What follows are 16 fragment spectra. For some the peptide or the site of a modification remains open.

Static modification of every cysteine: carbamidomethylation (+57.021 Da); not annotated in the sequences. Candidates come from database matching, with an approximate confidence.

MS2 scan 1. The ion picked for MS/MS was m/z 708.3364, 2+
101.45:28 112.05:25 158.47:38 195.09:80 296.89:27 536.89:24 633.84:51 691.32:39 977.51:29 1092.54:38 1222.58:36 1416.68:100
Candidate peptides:
* GHEDYQIVGNQR (confidence 90%)
Matched intensity: 28%
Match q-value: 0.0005
Species: Escherichia coli
Measured neutral mass: 1414.658 Da
Fragment annotation: y_8 = 977.51; y_9 = 1092.54; b_2 = 195.09

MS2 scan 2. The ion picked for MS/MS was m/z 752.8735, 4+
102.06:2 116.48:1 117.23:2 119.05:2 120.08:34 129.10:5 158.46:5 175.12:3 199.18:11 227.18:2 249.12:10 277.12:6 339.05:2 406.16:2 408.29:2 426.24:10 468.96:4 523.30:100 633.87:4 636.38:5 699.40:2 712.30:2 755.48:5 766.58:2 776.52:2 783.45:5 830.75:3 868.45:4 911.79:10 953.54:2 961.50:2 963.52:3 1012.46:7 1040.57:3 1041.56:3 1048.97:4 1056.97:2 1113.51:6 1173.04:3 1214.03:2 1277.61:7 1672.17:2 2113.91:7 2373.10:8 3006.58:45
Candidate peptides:
* FEELNSTEYQKRNETNELFIPPGPR (confidence 90%)
Matched intensity: 57%
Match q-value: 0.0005
Species: Escherichia coli
Measured neutral mass: 3007.465 Da
Fragment annotation: y_1 = 175.12; y_4 = 426.24; y_5 = 523.30; y_6 = 636.38; y_7 = 783.45; y_21^3 = 830.75; y_22^3 = 868.45; b_2 = 277.12; b_3 = 406.16; b_17^2 = 1056.97; b_18^2 = 1113.51; b_19 = 2373.10; a_2 = 249.12; imm(E) = 102.06; imm(F) = 120.08

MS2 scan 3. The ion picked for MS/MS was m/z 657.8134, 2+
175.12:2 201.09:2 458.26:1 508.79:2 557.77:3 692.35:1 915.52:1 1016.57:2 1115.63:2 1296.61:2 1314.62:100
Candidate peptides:
* AENQYYGTGRR (confidence 60%)
* other (confidence 40%)
Measured neutral mass: 1313.612 Da
Fragment annotation: y_1 = 175.12; y_9^2 = 557.77; b_2 = 201.09; y_6-17 = 692.35; parent = 1314.62

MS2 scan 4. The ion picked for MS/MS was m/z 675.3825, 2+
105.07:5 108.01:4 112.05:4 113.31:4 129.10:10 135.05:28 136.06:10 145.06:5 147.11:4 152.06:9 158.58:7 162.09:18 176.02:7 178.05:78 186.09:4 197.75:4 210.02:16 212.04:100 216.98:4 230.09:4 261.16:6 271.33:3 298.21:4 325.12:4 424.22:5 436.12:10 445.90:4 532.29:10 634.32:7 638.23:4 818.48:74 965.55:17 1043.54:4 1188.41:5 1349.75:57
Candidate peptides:
* AANKFPAIIYGGK (confidence 90%)
Matched intensity: 35%
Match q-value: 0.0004
Species: Escherichia coli
Measured neutral mass: 1348.750 Da
Fragment annotation: y_1 = 147.11; y_3 = 261.16; y_4 = 424.22; y_8 = 818.48; y_9 = 965.55; b_5 = 532.29; y_1-18 = 129.10; parent = 1349.75; AII internal = 298.21

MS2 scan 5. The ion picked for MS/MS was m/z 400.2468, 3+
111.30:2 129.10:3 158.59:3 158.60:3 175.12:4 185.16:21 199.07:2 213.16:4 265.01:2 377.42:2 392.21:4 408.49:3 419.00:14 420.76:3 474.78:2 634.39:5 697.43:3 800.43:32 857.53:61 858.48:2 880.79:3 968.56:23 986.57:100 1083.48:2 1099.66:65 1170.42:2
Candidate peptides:
* VIEPVKRTTR (confidence 90%)
Matched intensity: 76%
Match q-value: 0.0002
Species: Escherichia coli
Measured neutral mass: 1197.719 Da
Fragment annotation: y_1 = 175.12; y_7 = 857.53; y_8 = 986.57; y_9 = 1099.66; b_2 = 213.16; y_7-17^2 = 420.76; y_8-18 = 968.56; a_2 = 185.16

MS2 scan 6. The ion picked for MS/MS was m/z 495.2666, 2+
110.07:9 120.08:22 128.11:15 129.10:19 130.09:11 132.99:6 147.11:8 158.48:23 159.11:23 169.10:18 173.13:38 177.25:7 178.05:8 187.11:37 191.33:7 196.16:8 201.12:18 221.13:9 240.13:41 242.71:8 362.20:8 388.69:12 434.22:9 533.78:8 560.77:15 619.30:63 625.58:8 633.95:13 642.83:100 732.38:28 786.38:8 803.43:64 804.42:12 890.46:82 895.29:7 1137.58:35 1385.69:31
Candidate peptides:
* VSAINAASEK (confidence 99%)
Matched intensity: 48%
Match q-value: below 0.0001
Species: Escherichia coli
Measured neutral mass: 988.519 Da
Fragment annotation: y_1 = 147.11; y_4 = 434.22; y_6 = 619.30; y_7 = 732.38; y_8 = 803.43; y_9 = 890.46; b_2 = 187.11; y_1-18 = 129.10; y_1-17 = 130.09; b_2-18 = 169.10; b_3-18 = 240.13; a_2 = 159.11

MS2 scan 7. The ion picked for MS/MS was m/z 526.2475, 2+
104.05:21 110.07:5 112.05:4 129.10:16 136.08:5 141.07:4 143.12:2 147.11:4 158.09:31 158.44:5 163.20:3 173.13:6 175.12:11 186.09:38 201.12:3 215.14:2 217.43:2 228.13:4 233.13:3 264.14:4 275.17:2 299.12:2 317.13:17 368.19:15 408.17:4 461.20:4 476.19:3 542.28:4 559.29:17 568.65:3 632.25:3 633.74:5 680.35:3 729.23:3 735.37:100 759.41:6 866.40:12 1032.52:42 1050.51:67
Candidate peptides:
* NAMPYAEAGK (confidence 90%)
Matched intensity: 55%
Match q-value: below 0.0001
Species: Escherichia coli
Measured neutral mass: 1050.480 Da
Fragment annotation: y_1 = 147.11; y_3 = 275.17; y_7 = 735.37; y_7^2 = 368.19; y_8 = 866.40; b_2 = 186.09; b_3 = 317.13; y_1-18 = 129.10; b_3-18 = 299.12; a_2 = 158.09; PYAE internal = 461.20; imm(M) = 104.05; imm(Y) = 136.08

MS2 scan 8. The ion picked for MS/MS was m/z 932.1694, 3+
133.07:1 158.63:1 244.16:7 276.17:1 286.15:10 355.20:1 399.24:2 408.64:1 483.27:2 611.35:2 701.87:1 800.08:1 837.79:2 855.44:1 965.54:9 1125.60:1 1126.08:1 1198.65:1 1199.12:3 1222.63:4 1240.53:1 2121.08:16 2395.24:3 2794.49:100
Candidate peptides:
* VWIFKGEILGGMAAVEQPEKPAAQPK (confidence 90%)
Matched intensity: 89%
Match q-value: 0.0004
Species: Escherichia coli
Measured neutral mass: 2793.486 Da
Fragment annotation: y_2 = 244.16; y_6 = 611.35; y_9 = 965.54; y_9^2 = 483.27; y_11 = 1222.63; y_21 = 2121.08; y_23^2 = 1198.65; b_2 = 286.15; b_3 = 399.24; b_13^2 = 701.87; y_3-17 = 355.20; parent = 2794.49

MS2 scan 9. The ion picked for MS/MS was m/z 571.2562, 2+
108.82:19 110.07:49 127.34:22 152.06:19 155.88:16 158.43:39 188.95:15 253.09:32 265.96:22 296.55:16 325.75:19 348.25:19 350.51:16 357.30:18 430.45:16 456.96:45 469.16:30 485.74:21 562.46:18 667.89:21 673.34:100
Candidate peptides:
* HDTDPGCAIR (confidence 60%)
* other (confidence 40%)
Measured neutral mass: 1140.498 Da
Fragment annotation: y_6 = 673.34; b_2 = 253.09; b_4 = 469.16; imm(H) = 110.07

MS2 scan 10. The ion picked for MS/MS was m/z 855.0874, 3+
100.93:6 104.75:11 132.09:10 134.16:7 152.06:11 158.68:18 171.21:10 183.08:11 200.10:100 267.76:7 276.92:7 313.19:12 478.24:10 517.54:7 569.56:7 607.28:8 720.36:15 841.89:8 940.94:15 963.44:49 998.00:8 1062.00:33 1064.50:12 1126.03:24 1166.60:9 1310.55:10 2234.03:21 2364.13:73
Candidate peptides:
* AQLQEIAQTKAADMTGADIEAMTR (confidence 90%)
Matched intensity: 76%
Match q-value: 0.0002
Species: Escherichia coli
Measured neutral mass: 2562.240 Da
Fragment annotation: y_4 = 478.24; y_5 = 607.28; y_6 = 720.36; y_9 = 963.44; y_10 = 1064.50; y_12 = 1310.55; y_18^2 = 940.94; y_20^2 = 1062.00; y_21^2 = 1126.03; y_22 = 2364.13; b_2 = 200.10; b_3 = 313.19; y_21-17 = 2234.03; b_2-17 = 183.08

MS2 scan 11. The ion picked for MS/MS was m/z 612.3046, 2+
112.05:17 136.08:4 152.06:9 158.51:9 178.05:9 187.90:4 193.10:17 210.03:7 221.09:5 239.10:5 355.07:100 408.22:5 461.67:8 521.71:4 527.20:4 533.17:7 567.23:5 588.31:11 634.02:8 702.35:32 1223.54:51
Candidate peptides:
* GYSTLNSGPATR (confidence 90%)
Matched intensity: 23%
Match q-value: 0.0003
Species: Escherichia coli
Measured neutral mass: 1222.595 Da
Fragment annotation: y_6 = 588.31; y_7 = 702.35; y_8^2 = 408.22; b_2 = 221.09; a_2 = 193.10; imm(Y) = 136.08

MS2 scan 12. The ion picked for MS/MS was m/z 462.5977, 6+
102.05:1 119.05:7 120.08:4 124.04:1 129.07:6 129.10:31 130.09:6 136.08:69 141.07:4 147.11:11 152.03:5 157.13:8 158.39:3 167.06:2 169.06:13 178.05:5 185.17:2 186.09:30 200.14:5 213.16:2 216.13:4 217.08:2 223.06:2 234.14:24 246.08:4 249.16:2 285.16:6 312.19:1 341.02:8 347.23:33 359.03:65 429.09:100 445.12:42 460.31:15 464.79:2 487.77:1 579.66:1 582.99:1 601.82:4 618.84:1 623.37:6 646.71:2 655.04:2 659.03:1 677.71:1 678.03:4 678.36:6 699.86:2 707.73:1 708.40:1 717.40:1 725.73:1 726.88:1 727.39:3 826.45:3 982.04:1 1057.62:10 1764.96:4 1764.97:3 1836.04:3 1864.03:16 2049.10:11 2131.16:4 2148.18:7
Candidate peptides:
* GQVLAKPGTIKPHTKFESEVYILSK (confidence 90%)
Matched intensity: 44%
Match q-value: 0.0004
Species: Escherichia coli
Measured neutral mass: 2769.543 Da
Fragment annotation: y_1 = 147.11; y_2 = 234.14; y_3 = 347.23; y_4 = 460.31; y_5 = 623.37; y_5^2 = 312.19; b_2 = 186.09; b_3 = 285.16; b_19 = 2049.10; b_20 = 2148.18; y_1-18 = 129.10; y_1-17 = 130.09; y_2-18 = 216.13; b_2-17 = 169.06; b_20-17 = 2131.16; imm(E) = 102.05; imm(F) = 120.08; imm(Y) = 136.08

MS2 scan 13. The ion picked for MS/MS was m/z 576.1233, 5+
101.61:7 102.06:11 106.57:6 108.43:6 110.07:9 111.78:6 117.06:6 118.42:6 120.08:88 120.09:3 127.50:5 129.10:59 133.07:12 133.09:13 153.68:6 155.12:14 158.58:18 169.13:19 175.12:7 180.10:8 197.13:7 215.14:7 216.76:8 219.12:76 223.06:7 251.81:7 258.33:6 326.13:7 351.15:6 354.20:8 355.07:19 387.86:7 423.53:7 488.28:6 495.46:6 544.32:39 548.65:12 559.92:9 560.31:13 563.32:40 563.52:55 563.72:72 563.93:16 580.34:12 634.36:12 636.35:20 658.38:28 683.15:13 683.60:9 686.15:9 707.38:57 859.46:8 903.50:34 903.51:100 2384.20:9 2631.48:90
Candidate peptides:
* M[Oxidation]VFELKQNVKPQLFALAPVAGFKER (confidence 90%)
Matched intensity: 52%
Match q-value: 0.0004
Species: Escherichia coli
Measured neutral mass: 2875.580 Da
Fragment annotation: y_1 = 175.12; y_5 = 636.35; y_6 = 707.38; y_6^2 = 354.20; y_8 = 903.51; y_10^2 = 544.32; y_15^3 = 548.65; a_2 = 219.12; parent-64^5 = 563.32; imm(E) = 102.06; imm(F) = 120.08; parent-64^5+i = 563.52; parent-64^5+2i = 563.72; parent-64^5+3i = 563.93

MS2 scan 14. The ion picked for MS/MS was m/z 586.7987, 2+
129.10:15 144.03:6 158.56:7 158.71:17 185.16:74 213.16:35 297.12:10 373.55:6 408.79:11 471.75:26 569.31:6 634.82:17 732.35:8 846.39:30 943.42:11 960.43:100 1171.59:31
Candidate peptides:
* VLNNGDLGENK (confidence 90%)
Matched intensity: 66%
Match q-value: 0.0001
Species: Escherichia coli
Measured neutral mass: 1171.583 Da
Fragment annotation: y_7 = 732.35; y_8 = 846.39; y_9 = 960.43; b_2 = 213.16; y_1-18 = 129.10; y_9-17 = 943.42; a_2 = 185.16

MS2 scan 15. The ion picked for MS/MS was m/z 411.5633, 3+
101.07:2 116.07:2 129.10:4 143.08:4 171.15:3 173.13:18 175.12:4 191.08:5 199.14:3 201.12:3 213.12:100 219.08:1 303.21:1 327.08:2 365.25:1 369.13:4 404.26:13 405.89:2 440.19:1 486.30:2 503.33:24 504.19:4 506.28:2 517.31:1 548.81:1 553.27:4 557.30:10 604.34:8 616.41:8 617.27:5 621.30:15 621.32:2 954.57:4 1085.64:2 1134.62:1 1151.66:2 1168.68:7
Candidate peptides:
* M[Oxidation]NQNLLVTKR (confidence 99%)
Matched intensity: 28%
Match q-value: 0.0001
Species: Escherichia coli
Measured neutral mass: 1231.668 Da
Fragment annotation: y_1 = 175.12; y_2 = 303.21; y_3 = 404.26; y_4 = 503.33; y_5 = 616.41; y_6^2 = 365.25; y_8^2 = 486.30; y_9 = 1085.64; b_4 = 504.19; b_5 = 617.27; y_8-17 = 954.57; b_4-64 = 440.19; b_5-64 = 553.27; parent-17^3 = 405.89; imm(Q) = 101.07

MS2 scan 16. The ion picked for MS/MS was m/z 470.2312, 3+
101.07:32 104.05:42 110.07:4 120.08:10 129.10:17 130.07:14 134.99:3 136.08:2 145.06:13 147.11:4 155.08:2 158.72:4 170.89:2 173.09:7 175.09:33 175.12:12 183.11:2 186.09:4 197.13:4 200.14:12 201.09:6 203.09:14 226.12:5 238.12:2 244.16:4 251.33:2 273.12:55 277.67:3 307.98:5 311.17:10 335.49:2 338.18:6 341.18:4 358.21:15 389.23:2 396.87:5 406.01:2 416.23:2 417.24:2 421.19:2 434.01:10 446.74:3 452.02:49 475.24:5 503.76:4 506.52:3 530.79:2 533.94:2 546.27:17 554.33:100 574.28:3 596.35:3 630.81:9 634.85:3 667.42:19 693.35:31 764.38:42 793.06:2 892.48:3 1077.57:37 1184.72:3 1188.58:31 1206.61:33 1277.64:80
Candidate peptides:
* MAEANKAFAHYR (confidence 99%)
Matched intensity: 52%
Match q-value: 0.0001
Species: Escherichia coli
Measured neutral mass: 1407.672 Da
Fragment annotation: y_1 = 175.12; y_2 = 338.18; y_3 = 475.24; y_3^2 = 238.12; y_4 = 546.27; y_5 = 693.35; y_6 = 764.38; y_7 = 892.48; y_7^2 = 446.74; y_8^2 = 503.76; y_9 = 1077.57; y_10 = 1206.61; y_11 = 1277.64; b_2 = 203.09; y_10-18 = 1188.58; y_11-17^2 = 630.81; a_2 = 175.09; AE-28 internal = 173.09; AN internal = 186.09; KA internal = 200.14; AE internal = 201.09; imm(M) = 104.05; imm(H) = 110.07; imm(F) = 120.08; imm(Y) = 136.08

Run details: The sample was taken from Escherichia coli. The study asks which proteins localize E. coli mRNAs to the cell poles. Polar transcripts tagged with MS2 binding sites, or an untagged binding-site control, were expressed in a minicell-producing strain. Proteins bound to MS2-GFP were pulled down from purified minicells with anti-GFP and identified by LC-MS/MS. Minicells purified and lysed; anti-GFP pull-down of MS2-GFP-bound mRNA-protein complexes; on-bead trypsin digestion, C18 stage tips; nano-UPLC (Easy-nLC1000) 240-min gradient on Q Exactive Plus, HCD; MaxQuant/Perseus analysis. The protein sample was treated with trypsin for digestion. Acquisition instrument: Q Exactive Plus. Fragment m/z values are singly charged equivalents where a charge could be assigned, and as recorded otherwise.